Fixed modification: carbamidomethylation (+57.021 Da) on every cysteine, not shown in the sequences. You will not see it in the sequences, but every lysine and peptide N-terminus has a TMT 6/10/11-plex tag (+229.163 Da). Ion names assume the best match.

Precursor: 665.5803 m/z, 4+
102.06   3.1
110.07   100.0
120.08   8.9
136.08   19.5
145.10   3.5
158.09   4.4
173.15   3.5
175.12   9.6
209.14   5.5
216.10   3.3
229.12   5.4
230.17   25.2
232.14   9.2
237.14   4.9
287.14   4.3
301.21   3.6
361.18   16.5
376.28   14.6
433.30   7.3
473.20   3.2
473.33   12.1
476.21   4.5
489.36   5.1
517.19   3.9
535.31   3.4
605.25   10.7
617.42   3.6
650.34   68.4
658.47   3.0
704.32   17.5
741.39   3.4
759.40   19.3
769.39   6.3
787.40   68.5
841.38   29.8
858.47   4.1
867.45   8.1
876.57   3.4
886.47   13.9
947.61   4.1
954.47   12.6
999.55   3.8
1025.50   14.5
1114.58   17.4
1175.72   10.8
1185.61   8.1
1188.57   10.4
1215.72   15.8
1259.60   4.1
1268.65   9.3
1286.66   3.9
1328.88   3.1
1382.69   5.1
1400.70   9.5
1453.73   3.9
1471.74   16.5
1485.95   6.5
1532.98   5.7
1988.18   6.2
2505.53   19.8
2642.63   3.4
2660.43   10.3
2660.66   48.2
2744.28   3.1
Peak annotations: 175.12 y1+ +R, 232.14 y2+ +G, 361.18 y3+ +E, 476.21 y4+ +D, 605.25 y5+ +E, 704.32 y6+ +V, 841.38 y7+ +H, 954.47 y8+ +L, 1025.50 y9+ +A, 1188.57 y10+ +Y, 1259.60 y11+ +A, 301.21 b1+ +A, 535.31 b3+ +FS, 650.34 b4+ +D, 787.40 b5+ +H, 886.47 b6+ +V, 999.55 b7+ +L, 1114.58 b8+ +D, 1185.61 b9+ +A, 1286.66 b10+ +T, 1400.70 b11+ +N, 1471.74 b12+ +A, 158.09 y1-NH3+, 769.39 b5-H2O+, 1268.65 b10-H2O+, 1382.69 b11-H2O+, 1453.73 b12-H2O+, 759.40 a5+, 858.47 a6+, 209.14 internal-HV-CO, 216.10 internal-TN, 229.12 internal-LD, 237.14 internal-HV, 287.14 internal-ATN, 102.06 imm E, 110.07 imm H, 120.08 imm F, 136.08 imm Y, 230.17 tag ion
Proposed peptides:
#1 AFSDHVLDATNAYALHVEDEGR (prob. 0.99)
Mods: only the fixed ones | Molecular formula: C113[13C]4H176N31[15N]O39 | Monoisotopic mass: 2658.2877 Da | Bonds covered: 20 of 21 | Source protein: oligopeptidase A (dcp, Q0KBW6) | Position in protein: 171-192 | Taxon: Cupriavidus necator | Observed mass: 2658.292 Da

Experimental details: The sample originates from Cupriavidus necator H16. Sample details: strain: H16; material: cells. The peptides result from digestion with trypsin. Measurements were performed with Q Exactive as the instrument. The software merged each recognised isotope cluster into one peak at charge 1.